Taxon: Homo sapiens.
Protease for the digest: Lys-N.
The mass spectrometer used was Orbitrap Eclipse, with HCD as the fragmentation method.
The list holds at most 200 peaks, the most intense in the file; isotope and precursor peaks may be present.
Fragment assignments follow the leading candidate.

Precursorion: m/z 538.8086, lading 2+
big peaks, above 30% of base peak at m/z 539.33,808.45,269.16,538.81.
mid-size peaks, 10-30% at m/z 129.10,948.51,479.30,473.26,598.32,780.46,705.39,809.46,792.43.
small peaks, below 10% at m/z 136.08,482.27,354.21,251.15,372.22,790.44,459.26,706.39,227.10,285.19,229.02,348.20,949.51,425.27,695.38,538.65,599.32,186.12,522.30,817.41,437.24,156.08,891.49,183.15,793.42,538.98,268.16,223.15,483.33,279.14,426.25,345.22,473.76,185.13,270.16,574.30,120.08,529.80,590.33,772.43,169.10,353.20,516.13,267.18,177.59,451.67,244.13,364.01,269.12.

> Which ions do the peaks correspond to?
- 808.45: b8
- 269.16: y2
- 538.81: precursor^2+
- 948.51: y9
- 479.30: y4
- 473.26: b9^2+
- 598.32: b6
- 780.46: a8
- 705.39: y6
- 809.46: b8 isotope
- 792.43: y7
- 354.21: b4-H2O
- 251.15: y2-H2O
- 372.22: b4
- 790.44: b8-H2O
- 706.39: y6 isotope
- 227.10: int(PE)
- 285.19: b3
- 348.20: int(PIH)
- 949.51: y9 isotope
- 695.38: b7
- 599.32: b6 isotope
- 186.12: b2
- 437.24: y8-H2O^2+
- 891.49: y8
- 268.16: b3-NH3
- 473.76: b9^2+ isotope
- 270.16: y2 isotope
- 574.30: int(PEPIH)
- 529.80: precursor-H2O^2+
- 590.33: y5-H2O
- 169.10: b2-NH3
- 353.20: y6^2+
- 267.18: b3-H2O
- 244.13: int(GVS)

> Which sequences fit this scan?
KGVSPEPIHL
Probability: 99%